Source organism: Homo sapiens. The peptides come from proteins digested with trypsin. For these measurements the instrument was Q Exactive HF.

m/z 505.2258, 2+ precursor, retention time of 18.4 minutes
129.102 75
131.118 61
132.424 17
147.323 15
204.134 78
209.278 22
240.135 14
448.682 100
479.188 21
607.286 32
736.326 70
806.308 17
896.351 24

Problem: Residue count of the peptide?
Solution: It has 8 residues.

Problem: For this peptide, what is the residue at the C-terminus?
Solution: K (lysine).

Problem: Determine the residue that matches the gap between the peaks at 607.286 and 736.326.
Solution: The difference is 129.040, which corresponds to glutamate (E), residue mass 129.043.

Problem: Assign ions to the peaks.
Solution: y2 (204.134); y4 (479.188); y5 (607.286); y6 (736.326); y7 (896.351); y7^2 (448.682); b6 (806.308); y1-H2O (129.102)

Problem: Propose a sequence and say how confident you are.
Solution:
- LC(+57.02)EKC(+57.02)DGK [99%]

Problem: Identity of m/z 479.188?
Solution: The signal at m/z 479.188 is annotated y4: the last 4 residues (CDGK), charge 1+.

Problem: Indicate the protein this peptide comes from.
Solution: PHD finger-like domain-containing protein 5A (PHF5A, Q7RTV0), residues 22 to 29.

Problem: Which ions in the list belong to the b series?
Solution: b6.